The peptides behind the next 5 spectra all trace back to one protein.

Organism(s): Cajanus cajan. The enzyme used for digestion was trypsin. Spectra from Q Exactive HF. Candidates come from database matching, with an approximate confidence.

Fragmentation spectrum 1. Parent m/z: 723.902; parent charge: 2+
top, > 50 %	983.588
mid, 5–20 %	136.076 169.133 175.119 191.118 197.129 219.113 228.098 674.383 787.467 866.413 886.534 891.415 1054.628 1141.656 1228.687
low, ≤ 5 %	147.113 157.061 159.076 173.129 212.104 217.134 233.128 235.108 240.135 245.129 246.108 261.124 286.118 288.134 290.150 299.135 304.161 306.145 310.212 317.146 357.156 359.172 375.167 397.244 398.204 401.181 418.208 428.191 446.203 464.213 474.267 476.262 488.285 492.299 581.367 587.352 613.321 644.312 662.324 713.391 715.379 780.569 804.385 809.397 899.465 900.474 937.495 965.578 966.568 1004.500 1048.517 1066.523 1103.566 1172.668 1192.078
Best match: AFSSAPVISLAVER
Reliability: very high, 99%
Annotation:
159.08: internal SA
169.13: internal PV-CO
175.12: y1
191.12: a2
197.13: internal PV
219.11: b2
228.10: internal SSA-H2O
235.11: internal FS
246.11: internal SSA
288.13: b3-H2O
304.16: y2
306.15: b3
310.21: internal PVI
375.17: b4-H2O
397.24: internal PVIS
446.20: b5-H2O
464.21: b5
474.27: y4
492.30: y9++
581.37: internal PVISLA
587.35: y5
674.38: y6
787.47: y7
886.53: y8
965.58: y9-H2O
966.57: y9-NH3
983.59: y9
1054.63: y10
1141.66: y11
1228.69: y12

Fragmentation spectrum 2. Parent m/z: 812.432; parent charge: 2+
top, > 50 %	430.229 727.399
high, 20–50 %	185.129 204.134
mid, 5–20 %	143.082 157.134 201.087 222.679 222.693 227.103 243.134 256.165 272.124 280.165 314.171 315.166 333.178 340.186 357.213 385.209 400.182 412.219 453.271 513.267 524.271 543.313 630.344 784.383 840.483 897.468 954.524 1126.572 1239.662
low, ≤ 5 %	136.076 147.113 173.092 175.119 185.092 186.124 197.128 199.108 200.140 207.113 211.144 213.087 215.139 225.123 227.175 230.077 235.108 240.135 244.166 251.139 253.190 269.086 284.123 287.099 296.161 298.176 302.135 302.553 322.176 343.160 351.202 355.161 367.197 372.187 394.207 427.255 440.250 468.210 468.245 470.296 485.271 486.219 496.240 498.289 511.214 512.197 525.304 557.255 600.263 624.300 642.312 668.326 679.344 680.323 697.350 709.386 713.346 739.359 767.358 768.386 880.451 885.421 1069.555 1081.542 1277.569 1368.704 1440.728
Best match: LAAELGDNIPSLPEGK
Reliability: very high, 99%
Annotation:
143.08: internal AA
147.11: y1
157.13: a2
173.09: internal AE-CO
185.09: internal PS
185.13: b2
186.12: y2-H2O
199.11: internal PE-CO
201.09: internal AE
204.13: y2
211.14: internal IP
215.14: internal EL-CO
225.12: internal EL-H2O
227.10: internal PE
230.08: internal DN
243.13: internal EL
256.17: b3
272.12: internal AAE
280.17: internal IPS-H2O
284.12: internal PEG
287.10: internal GDN
296.16: internal AEL-H2O
298.18: internal IPS
314.17: internal AEL
315.17: y3-H2O
322.18: internal LPE-H2O
333.18: y3
340.19: internal LPE
343.16: internal DNI
357.21: a4
367.20: b4-H2O
385.21: b4
400.18: internal LGDN
412.22: y4-H2O
430.23: y4
470.30: a5
498.29: b5
524.27: internal PSLPE
525.30: y5-H2O
543.31: y5
630.34: y6
709.39: y7-H2O
727.40: y7
767.36: b8-NH3
784.38: b8
840.48: y8
897.47: b9
954.52: y9
1069.56: y10
1126.57: y11
1239.66: y12
1368.70: y13

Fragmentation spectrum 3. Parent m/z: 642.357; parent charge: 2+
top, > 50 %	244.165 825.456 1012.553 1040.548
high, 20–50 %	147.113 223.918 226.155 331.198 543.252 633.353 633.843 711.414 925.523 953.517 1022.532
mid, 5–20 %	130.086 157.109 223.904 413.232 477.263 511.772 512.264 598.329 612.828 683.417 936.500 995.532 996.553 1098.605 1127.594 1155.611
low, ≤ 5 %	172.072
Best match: RPGSLSLNQSPK
Reliability: very high, 99%
Annotation:
130.09: y1-NH3
147.11: y1
226.16: y2-H2O
244.17: y2
331.20: y3
413.23: b8++
477.26: b9++
511.77: b10-H2O++
512.26: b10-NH3++
598.33: b6
633.35: precursor-H2O++
633.84: precursor-NH3++
683.42: a7
711.41: b7
825.46: b8
925.52: a9
953.52: b9
1012.55: a10
1022.53: b10-H2O
1040.55: b10

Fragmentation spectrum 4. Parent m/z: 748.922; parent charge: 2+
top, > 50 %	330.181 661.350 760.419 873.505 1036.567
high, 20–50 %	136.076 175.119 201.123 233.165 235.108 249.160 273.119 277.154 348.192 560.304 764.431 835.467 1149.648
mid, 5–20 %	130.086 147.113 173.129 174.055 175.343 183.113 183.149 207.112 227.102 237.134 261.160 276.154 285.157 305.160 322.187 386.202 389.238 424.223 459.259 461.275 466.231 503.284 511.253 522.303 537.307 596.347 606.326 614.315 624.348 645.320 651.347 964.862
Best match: LSFLYLVTGNLEK
Reliability: very high, 99%
Annotation:
130.09: y1-NH3
136.08: imm(Y)
147.11: y1
173.13: a2
183.11: b2-H2O
201.12: b2
207.11: internal SF-CO
233.17: internal FL-CO
235.11: internal SF
249.16: internal LY-CO
261.16: internal FL
273.12: internal TGN
276.15: y2
277.15: internal LY
285.16: internal GNL
330.18: b3-H2O
348.19: b3
386.20: internal TGNL
389.24: y3
424.22: internal FLY
461.28: b4
503.28: y4
511.25: internal SFLY
537.31: internal FLYL
560.30: y5
606.33: b5-H2O
661.35: y6
760.42: y7
873.51: y8
1036.57: y9
1149.65: y10

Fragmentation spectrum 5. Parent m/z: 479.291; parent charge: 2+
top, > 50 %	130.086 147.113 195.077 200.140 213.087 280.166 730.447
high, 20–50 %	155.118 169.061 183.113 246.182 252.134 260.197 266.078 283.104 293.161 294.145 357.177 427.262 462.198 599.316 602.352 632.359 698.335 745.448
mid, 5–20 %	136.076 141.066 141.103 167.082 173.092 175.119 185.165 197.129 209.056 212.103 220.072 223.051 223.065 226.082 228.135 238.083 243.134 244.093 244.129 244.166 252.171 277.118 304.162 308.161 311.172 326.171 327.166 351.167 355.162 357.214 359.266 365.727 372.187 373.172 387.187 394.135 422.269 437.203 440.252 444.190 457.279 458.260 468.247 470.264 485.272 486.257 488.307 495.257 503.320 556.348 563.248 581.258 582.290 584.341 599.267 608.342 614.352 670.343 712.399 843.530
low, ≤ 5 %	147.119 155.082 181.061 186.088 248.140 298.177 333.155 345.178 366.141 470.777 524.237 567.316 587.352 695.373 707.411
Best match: NLKNEIVK
Reliability: very high, 99%
Annotation:
130.09: y1-NH3
147.11: y1
200.14: a2
228.14: b2
246.18: y2
357.18: internal NEI
357.21: y6-NH3++
359.27: y3
365.73: y6++
372.19: internal KNE
422.27: y7++
470.78: precursor-NH3++
485.27: internal LKNE
488.31: y4
582.29: b5-NH3
584.34: y5-H2O
599.32: b5
602.35: y5
695.37: b6-NH3
712.40: b6
730.45: y6
843.53: y7

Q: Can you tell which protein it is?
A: Coatomer subunit alpha-2 (KK1_023071, A0A151T0S4).

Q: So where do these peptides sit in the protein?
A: RPGSLSLNQSPK (358-369), NLKNEIVK (439-446), LSFLYLVTGNLEK (704-716), LAAELGDNIPSLPEGK (775-790), AFSSAPVISLAVER (908-921).

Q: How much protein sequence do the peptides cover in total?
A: They cover 63 of 1061 residues (6%).